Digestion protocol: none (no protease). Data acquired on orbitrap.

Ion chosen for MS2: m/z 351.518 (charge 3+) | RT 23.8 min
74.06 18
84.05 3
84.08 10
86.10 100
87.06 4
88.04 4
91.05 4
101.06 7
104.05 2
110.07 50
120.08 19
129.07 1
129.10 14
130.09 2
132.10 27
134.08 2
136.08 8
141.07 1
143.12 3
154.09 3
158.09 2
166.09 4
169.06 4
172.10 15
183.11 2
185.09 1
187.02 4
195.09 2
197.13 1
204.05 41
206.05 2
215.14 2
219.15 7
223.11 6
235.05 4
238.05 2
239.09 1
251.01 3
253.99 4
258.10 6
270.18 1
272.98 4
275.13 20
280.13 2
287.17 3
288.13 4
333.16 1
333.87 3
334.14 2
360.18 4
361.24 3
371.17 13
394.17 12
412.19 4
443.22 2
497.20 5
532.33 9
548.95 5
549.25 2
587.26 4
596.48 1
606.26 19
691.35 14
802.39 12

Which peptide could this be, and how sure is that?
HHHHGITTI
Certainty: 0.99

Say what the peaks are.
132.10 = y1 +I, 275.13 = b2 +HH, 412.19 = b3 +H, 549.25 = b4 +H, 606.26 = b5 +G, 360.18 = b6 2+ +I, 215.14 = y2-H2O, 394.17 = b3-H2O, 802.39 = b7-H2O, 195.09 = internal HG, 74.06 = T immonium, 86.10 = L/I immonium, 110.07 = H immonium

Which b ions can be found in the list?
b2, b3, b4, b5 and b6.

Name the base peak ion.
For m/z 86.10, the assignment is L/I immonium: the immonium ion of leucine or isoleucine.

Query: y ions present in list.
y1.